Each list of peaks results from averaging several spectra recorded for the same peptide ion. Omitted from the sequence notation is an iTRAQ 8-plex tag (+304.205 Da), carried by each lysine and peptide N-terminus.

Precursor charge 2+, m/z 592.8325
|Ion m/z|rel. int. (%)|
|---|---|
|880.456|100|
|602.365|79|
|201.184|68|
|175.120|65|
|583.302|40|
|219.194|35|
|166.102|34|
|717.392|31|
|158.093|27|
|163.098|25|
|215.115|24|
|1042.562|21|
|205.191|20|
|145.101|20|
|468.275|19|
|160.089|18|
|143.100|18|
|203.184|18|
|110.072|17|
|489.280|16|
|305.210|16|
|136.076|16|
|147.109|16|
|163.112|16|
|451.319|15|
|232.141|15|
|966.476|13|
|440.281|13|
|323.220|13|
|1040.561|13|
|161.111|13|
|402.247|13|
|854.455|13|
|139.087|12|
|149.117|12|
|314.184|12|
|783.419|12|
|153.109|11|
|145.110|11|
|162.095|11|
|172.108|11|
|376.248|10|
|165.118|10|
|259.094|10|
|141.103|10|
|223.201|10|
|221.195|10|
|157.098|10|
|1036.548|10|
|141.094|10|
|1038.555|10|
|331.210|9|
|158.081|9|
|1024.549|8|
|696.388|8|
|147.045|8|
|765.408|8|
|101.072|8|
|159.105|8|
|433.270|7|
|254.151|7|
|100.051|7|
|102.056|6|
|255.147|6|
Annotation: 175.120 y_1 +R | 232.141 y_2 +G | 331.210 y_3 +V | 402.247 y_4 +A | 489.280 y_5 +S | 602.365 y_6 +L | 717.392 y_7 +D | 468.275 b_1 +Y | 583.302 b_2 +D | 696.388 b_3 +L | 783.419 b_4 +S | 854.455 b_5 +A | 158.093 y_1-NH3 | 215.115 y_2-NH3 | 314.184 y_3-NH3 | 765.408 b_4-H2O | 440.281 a_1 | 136.076 imm(Y) | 305.210 tag ion
Sequences that fit:
1. YDLSAVGR 99%
Explained intensity: 37%
Species: Escherichia coli

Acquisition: organism=Escherichia coli. How were the ions fragmented? By HCD.